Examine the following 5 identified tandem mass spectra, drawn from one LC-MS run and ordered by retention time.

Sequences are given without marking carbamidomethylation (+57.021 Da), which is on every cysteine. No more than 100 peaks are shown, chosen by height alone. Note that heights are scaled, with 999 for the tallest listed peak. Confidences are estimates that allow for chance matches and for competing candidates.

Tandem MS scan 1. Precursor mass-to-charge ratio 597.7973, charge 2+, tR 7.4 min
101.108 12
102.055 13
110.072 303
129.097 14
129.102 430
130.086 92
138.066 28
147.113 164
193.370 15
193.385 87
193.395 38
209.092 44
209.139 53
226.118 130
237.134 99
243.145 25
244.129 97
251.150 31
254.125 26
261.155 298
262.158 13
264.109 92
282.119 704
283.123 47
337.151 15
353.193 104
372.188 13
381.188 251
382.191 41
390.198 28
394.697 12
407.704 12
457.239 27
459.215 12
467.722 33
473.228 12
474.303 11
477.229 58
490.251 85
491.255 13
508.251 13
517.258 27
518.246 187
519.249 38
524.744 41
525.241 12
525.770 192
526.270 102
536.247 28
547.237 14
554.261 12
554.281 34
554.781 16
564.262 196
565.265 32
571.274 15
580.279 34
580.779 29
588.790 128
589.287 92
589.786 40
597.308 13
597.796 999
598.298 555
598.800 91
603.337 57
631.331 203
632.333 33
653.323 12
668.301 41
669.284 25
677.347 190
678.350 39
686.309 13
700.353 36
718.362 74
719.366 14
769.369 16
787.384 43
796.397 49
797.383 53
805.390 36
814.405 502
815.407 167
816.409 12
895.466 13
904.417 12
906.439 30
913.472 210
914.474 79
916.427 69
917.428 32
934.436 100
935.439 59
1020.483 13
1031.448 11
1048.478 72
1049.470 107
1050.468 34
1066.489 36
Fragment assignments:
147.113,y1
261.155,y2
390.198,y3
477.229,y4
564.262,y5
677.347,y6
814.405,y7
407.704,y7^2+
913.472,y8
457.239,y8^2+
525.770,y9^2+
554.281,y10^2+
282.119,b3
381.188,b4
518.246,b5
631.331,b6
718.362,b7
805.390,b8
934.436,b9
467.722,b9^2+
1048.478,b10
524.744,b10^2+
129.102,y1-H2O
130.086,y1-NH3
243.145,y2-H2O
244.129,y2-NH3
372.188,y3-H2O
459.215,y4-H2O
547.237,y5-NH3
796.397,y7-H2O
797.383,y7-NH3
895.466,y8-H2O
517.258,y9-NH3^2+
264.109,b3-H2O
700.353,b7-H2O
787.384,b8-H2O
916.427,b9-H2O
1031.448,b10-NH3
254.125,a3
353.193,a4
490.251,a5
603.337,a6
906.439,a9
1020.483,a10
588.790,precursor-H2O^2+
597.796,precursor^2+
209.139,internal-HV-CO
237.134,internal-HV
251.150,internal-HL
101.108,immonium K
102.055,immonium E
110.072,immonium H
262.158,y2 isotope
283.123,b3 isotope
382.191,b4 isotope
491.255,a5 isotope
519.249,b5 isotope
525.241,b10^2+ isotope
526.270,y9^2+ isotope
554.781,y10^2+ isotope
565.265,y5 isotope
589.287,precursor-H2O^2+ isotope
589.786,precursor-H2O^2+ 2nd isotope
598.298,precursor^2+ isotope
598.800,precursor^2+ 2nd isotope
632.333,b6 isotope
678.350,y6 isotope
719.366,b7 isotope
815.407,y7 isotope
816.409,y7 2nd isotope
914.474,y8 isotope
917.428,b9-H2O isotope
935.439,b9 isotope
Possible peptides:
#1 SGHVHLSSENK (99%)
Modifications: none
Protein: Complement C5 (C5, P01031)
Neutral mass: 1193.580 Da
Order taken from the database: none

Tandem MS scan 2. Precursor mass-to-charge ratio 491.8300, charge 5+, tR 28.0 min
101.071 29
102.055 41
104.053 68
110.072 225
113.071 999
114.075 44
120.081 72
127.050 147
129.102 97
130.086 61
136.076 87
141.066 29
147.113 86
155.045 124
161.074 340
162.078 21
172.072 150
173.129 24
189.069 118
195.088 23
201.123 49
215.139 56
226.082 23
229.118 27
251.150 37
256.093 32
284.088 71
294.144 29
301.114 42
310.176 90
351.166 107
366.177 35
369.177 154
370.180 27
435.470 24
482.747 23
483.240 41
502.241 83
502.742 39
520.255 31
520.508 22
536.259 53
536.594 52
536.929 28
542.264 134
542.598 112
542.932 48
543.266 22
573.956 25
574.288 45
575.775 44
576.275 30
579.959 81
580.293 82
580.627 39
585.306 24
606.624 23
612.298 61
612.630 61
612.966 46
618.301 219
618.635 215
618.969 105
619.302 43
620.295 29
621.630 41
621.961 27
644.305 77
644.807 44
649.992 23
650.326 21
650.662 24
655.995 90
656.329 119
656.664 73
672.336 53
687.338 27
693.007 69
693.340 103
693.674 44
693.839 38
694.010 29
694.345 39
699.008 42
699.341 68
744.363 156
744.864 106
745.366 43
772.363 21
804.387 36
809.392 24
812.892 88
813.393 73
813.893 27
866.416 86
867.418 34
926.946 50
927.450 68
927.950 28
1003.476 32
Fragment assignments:
147.113,y1
310.176,y2
585.306,y4
672.336,y5
809.392,y6
866.416,y7
1003.476,y8
502.241,y8^2+
575.775,y9^2+
644.305,y10^2+
744.363,y12^2+
812.892,y13^2+
542.264,y13^3+
579.959,y14^3+
926.946,y15^2+
618.301,y15^3+
655.995,y16^3+
699.008,y17^3+
189.069,b2
129.102,y1-H2O
130.086,y1-NH3
161.074,a2
173.129,internal-TV-CO
195.088,internal-HG
201.123,internal-TV
229.118,internal-ID
251.150,internal-LH
366.177,internal-DLH
101.071,immonium Q
102.055,immonium E
104.053,immonium M
110.072,immonium H
120.081,immonium F
136.076,immonium Y
162.078,a2 isotope
502.742,y8^2+ isotope
542.598,y13^3+ isotope
542.932,y13^3+ 2nd isotope
543.266,y13^3+ 3rd isotope
576.275,y9^2+ isotope
580.293,y14^3+ isotope
580.627,y14^3+ 2nd isotope
618.635,y15^3+ isotope
618.969,y15^3+ 2nd isotope
619.302,y15^3+ 3rd isotope
644.807,y10^2+ isotope
656.329,y16^3+ isotope
656.664,y16^3+ 2nd isotope
699.341,y17^3+ isotope
744.864,y12^2+ isotope
745.366,y12^2+ 2nd isotope
813.393,y13^2+ isotope
813.893,y13^2+ 2nd isotope
867.418,y7 isotope
927.450,y15^2+ isotope
927.950,y15^2+ 2nd isotope
Possible peptides:
#1 GMGN[Deamidated]EIDLHTVHFHGHSFQYK (98%)
Modifications: deamidation on N4
Protein: Ceruloplasmin (CP, P00450)
Neutral mass: 2454.114 Da
Order taken from the database: G1-M2, G3-N4, T10-V11, F18-Q19

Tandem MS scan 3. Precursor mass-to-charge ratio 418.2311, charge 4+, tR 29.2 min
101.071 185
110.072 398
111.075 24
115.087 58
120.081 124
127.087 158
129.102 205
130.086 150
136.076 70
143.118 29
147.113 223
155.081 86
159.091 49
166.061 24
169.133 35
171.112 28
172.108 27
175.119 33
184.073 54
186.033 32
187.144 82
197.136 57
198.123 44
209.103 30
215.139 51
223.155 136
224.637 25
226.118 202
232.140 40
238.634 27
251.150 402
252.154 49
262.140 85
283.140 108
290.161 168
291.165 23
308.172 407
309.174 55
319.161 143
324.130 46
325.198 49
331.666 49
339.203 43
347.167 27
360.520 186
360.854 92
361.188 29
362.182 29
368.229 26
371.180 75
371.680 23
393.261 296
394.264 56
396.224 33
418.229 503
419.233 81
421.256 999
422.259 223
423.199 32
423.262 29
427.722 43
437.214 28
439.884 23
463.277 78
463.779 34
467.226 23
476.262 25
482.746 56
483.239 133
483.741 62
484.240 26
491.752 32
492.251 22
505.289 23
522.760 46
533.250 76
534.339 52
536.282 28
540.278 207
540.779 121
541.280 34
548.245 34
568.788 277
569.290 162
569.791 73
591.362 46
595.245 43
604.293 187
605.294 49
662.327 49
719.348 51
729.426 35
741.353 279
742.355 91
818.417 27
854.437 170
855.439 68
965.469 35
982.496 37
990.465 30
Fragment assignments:
147.113,y1
262.140,y2
319.161,y3
604.293,y6
741.353,y7
371.180,y7^2+
854.437,y8
427.722,y8^2+
982.496,y9
491.752,y9^2+
540.278,y10^2+
360.520,y10^3+
568.788,y11^2+
251.150,b2
308.172,b3
421.256,b4
534.339,b5
591.362,b6
129.102,y1-H2O
130.086,y1-NH3
965.469,y9-NH3
482.746,y9-H2O^2+
483.239,y9-NH3^2+
290.161,b3-H2O
223.155,a2
393.261,a4
418.229,precursor^4+
127.087,internal-GP-CO
143.118,internal-LG-CO
155.081,internal-GP
171.112,internal-LG
198.123,internal-PQ-CO
209.103,internal-HA
226.118,internal-PQ
283.140,internal-GPQ
324.130,internal-HAD
339.203,internal-PQL
396.224,internal-LGPQ
423.199,internal-HADV
437.214,internal-LHAD
476.262,internal-PQLH
662.327,internal-PQLHAD
101.071,immonium Q
110.072,immonium H
111.075,immonium H isotope
252.154,b2 isotope
291.165,b3-H2O isotope
309.174,b3 isotope
360.854,y10^3+ isotope
361.188,y10^3+ 2nd isotope
371.680,y7^2+ isotope
394.264,a4 isotope
422.259,b4 isotope
423.262,b4 2nd isotope
483.741,y9-NH3^2+ isotope
484.240,y9-NH3^2+ 2nd isotope
492.251,y9^2+ isotope
540.779,y10^2+ isotope
541.280,y10^2+ 2nd isotope
569.290,y11^2+ isotope
569.791,y11^2+ 2nd isotope
605.294,y6 isotope
742.355,y7 isotope
855.439,y8 isotope
Possible peptides:
#1 HLGILGPQLHADVGDK (99%)
Modifications: none
Protein: Ceruloplasmin (CP, P00450)
Neutral mass: 1668.895 Da
Order taken from the database: H1-L2, A11-V13

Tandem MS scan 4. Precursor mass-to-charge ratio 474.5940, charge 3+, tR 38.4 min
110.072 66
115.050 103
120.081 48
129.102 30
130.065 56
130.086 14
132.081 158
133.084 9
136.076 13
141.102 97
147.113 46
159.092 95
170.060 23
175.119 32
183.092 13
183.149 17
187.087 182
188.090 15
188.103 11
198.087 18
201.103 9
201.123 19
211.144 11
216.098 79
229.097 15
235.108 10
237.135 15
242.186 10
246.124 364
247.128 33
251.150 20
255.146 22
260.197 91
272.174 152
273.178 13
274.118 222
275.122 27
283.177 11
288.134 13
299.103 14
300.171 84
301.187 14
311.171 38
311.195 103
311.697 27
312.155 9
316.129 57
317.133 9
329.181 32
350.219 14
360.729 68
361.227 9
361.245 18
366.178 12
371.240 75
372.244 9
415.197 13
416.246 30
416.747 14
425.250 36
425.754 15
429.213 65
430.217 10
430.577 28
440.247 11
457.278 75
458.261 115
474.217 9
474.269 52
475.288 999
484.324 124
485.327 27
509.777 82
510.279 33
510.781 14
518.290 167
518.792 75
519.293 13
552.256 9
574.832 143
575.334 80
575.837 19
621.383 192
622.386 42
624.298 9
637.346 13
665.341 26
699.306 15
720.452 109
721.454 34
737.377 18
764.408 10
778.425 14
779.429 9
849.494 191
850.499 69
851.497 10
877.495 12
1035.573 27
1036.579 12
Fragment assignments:
175.119,y1
272.174,y2
371.240,y3
484.324,y4
621.383,y5
311.195,y5^2+
720.452,y6
360.729,y6^2+
849.494,y7
425.250,y7^2+
1035.573,y8
518.290,y8^2+
574.832,y9^2+
274.118,b2
255.146,y2-NH3
416.246,y7-H2O^2+
509.777,y8-NH3^2+
246.124,a2
237.135,internal-VH
251.150,internal-HL
288.134,internal-WE-CO
300.171,internal-WL
316.129,internal-WE
350.219,internal-VHL
366.178,internal-EVH
415.197,internal-WEV
429.213,internal-LWE
552.256,internal-WEVH
110.072,immonium H
159.092,immonium W
247.128,a2 isotope
273.178,y2 isotope
275.122,b2 isotope
311.697,y5^2+ isotope
317.133,internal-WE isotope
372.244,y3 isotope
416.747,y7-H2O^2+ isotope
425.754,y7^2+ isotope
430.217,internal-LWE isotope
485.327,y4 isotope
510.279,y8-NH3^2+ isotope
510.781,y8-NH3^2+ 2nd isotope
518.792,y8^2+ isotope
519.293,y8^2+ 2nd isotope
575.334,y9^2+ isotope
575.837,y9^2+ 2nd isotope
622.386,y5 isotope
721.454,y6 isotope
850.499,y7 isotope
851.497,y7 2nd isotope
1036.579,y8 isotope
Possible peptides:
#1 SWLWEVHLVPR (99%)
Modifications: none
Protein: Complement C5 (C5, P01031)
Neutral mass: 1420.760 Da
Order taken from the database: S1-W2

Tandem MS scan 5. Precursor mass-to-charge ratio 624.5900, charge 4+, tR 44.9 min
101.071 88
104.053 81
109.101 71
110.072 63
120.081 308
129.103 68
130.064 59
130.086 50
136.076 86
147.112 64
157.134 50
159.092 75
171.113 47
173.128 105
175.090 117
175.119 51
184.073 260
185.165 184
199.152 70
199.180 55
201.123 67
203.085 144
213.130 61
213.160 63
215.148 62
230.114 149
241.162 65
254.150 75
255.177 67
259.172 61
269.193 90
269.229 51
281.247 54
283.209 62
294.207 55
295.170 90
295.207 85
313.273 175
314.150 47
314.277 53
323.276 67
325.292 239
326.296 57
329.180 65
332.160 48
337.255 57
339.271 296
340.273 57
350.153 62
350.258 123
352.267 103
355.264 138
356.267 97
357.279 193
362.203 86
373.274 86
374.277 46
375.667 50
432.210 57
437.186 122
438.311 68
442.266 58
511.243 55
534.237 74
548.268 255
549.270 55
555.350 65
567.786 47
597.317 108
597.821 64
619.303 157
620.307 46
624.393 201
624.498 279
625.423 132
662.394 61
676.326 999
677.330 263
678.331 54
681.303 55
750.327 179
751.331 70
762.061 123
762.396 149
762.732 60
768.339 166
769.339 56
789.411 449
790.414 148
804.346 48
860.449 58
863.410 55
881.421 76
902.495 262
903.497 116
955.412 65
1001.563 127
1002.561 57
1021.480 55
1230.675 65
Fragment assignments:
147.112,y1
362.203,y3
548.268,y5
619.303,y6
676.326,y7
789.411,y8
902.495,y9
1001.563,y10
1230.675,y12
203.085,b2
350.153,b3
437.186,b4
534.237,b5
681.303,b6
768.339,b7
881.421,b8
129.103,y1-H2O
130.086,y1-NH3
750.327,b7-H2O
863.410,b8-H2O
1021.480,b10-H2O
175.090,a2
171.113,internal-LG
173.128,internal-SI-CO
185.165,internal-VL-CO
201.123,internal-SI
213.160,internal-VL
230.114,internal-TQ
314.150,internal-FSP-H2O
329.180,internal-TQV
332.160,internal-FSP
442.266,internal-LTQV
101.071,immonium Q
104.053,immonium M
120.081,immonium F
549.270,y5 isotope
620.307,y6 isotope
677.330,y7 isotope
678.331,y7 2nd isotope
751.331,b7-H2O isotope
769.339,b7 isotope
790.414,y8 isotope
903.497,y9 isotope
1002.561,y10 isotope
Possible peptides:
#1 MAFSPFSIASLLTQVLLGAGENTK (90%)
Modifications: none
Protein: Plasma protease C1 inhibitor (SERPING1, P05155)
Neutral mass: 2494.331 Da
Order taken from the database: M1-A2, A9-L12, T13-Q14, G20-E21, N22-T23

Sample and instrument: The sample comes from Homo sapiens. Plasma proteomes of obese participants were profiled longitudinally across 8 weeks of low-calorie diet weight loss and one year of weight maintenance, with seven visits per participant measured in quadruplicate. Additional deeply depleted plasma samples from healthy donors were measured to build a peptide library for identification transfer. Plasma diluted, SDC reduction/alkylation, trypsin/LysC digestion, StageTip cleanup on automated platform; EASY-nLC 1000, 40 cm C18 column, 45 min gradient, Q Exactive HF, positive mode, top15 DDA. Conditions of this sample: material: blood plasma. The experiment used HCD for fragmentation.